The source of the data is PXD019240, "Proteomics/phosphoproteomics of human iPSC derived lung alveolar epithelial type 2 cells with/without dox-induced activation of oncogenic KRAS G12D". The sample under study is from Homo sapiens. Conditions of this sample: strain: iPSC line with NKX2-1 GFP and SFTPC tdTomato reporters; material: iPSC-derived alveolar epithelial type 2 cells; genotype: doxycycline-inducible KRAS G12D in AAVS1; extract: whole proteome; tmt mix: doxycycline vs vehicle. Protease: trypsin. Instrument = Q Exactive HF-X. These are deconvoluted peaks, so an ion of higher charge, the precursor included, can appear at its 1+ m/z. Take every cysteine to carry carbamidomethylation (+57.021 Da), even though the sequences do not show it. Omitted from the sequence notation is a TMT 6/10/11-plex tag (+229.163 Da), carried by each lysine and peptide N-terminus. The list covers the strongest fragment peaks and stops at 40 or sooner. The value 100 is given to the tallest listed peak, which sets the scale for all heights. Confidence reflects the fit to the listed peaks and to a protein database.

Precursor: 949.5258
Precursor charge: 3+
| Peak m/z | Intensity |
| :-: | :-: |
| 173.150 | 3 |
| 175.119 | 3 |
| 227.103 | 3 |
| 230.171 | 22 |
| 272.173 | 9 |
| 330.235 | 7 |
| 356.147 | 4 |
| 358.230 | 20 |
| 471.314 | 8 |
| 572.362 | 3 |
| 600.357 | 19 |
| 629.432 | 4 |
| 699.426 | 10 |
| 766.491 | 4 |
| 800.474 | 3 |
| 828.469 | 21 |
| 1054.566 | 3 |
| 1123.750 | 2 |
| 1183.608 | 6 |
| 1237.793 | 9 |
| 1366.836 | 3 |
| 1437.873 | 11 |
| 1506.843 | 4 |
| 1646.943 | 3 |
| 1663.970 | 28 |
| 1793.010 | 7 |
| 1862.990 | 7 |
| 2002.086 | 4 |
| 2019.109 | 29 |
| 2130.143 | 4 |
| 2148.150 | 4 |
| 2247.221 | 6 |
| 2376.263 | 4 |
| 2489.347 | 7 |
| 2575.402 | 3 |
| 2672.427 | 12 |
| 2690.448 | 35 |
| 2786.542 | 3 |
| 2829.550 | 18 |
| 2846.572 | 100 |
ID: QLEVEPEEPEAENKHKPR
ID confidence: 99%
Chemical formula: C116[13C]12H207N30[15N]3O39; Monoisotopic mass: 2845.5543 Da; Error: +0.5 ppm; Matched intensity: 82%; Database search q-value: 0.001; Observed mass: 2845.556 Da
Fragment matches:
175.119  y1
272.173  y2
629.432  y3
766.491  y4
1123.750  y5
1237.793  y6
1366.836  y7
1437.873  y8
1663.970  y10
1793.010  y11
2019.109  y13
2148.150  y14
2247.221  y15
2376.263  y16
2489.347  y17
358.230  b1
471.314  b2
600.357  b3
699.426  b4
828.469  b5
1054.566  b7
1183.608  b8
2575.402  b16
1646.943  y10-NH3
2002.086  y13-NH3
2130.143  y14-H2O
330.235  a1
572.362  a3
800.474  a5
2846.572  precursor
227.103  int. EP
356.147  int. EPE
230.171  intact tag